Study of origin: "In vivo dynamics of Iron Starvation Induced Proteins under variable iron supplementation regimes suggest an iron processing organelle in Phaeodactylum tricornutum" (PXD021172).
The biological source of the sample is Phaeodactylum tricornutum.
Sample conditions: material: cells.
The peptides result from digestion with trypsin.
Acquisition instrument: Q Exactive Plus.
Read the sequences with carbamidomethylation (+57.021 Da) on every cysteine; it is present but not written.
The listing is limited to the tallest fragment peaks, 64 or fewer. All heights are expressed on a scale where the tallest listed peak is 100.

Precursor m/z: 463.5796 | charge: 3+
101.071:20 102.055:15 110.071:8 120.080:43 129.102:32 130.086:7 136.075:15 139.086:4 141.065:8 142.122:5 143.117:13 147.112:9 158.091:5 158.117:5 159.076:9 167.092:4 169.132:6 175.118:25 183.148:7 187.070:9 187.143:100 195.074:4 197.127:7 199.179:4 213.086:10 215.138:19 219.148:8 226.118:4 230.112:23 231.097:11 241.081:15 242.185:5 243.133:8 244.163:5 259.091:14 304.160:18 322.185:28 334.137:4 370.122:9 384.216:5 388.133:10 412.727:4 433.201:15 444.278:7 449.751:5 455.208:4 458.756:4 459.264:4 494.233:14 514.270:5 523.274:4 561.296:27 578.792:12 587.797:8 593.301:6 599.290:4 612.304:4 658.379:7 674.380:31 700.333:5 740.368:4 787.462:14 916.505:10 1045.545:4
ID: TLEEEILKEER (confidence 99%)
Mods: none | Molecular formula: C59H101N15O23 | Calculated mass: 1387.7195 Da | Bonds covered: 9 of 10 | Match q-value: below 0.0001 | Source protein: Peptidase M16C associated domain-containing protein (PHATRDRAFT_232, B7FSD7) | Protein positions: 464-474 | Protein's organism: Phaeodactylum tricornutum | Measured neutral mass: 1387.717 Da
Interpreted peaks: Imm-E at 102.055 | y1-NH3 at 158.091 | y1 at 175.118 | a2 at 187.143 | b2-H2O at 197.127 | b2 at 215.138 | internal EE-CO at 231.097 | internal EE-H2O at 241.081 | internal LK at 242.185 | internal LE at 243.133 | internal EE at 259.091 | y2 at 304.160 | internal EEE-H2O at 370.122 | internal EEE at 388.133 | y3 at 433.201 | y7-H2O²⁺ at 449.751 | b4-H2O at 455.208 | y7²⁺ at 458.756 | y8-H2O²⁺ at 514.270 | y8²⁺ at 523.274 | y4 at 561.296 | y9-H2O²⁺ at 578.792 | y9²⁺ at 587.797 | b10-NH3²⁺ at 599.290 | y5 at 674.380 | y6 at 787.462 | y7 at 916.505 | y8 at 1045.545
Probably mixed in: GEFVGDFR (2+, m/z 463.72): b2 at 187.070 | y2 at 322.185 | b3 at 334.137 | y4 at 494.233 | y5 at 593.301 | y6 at 740.368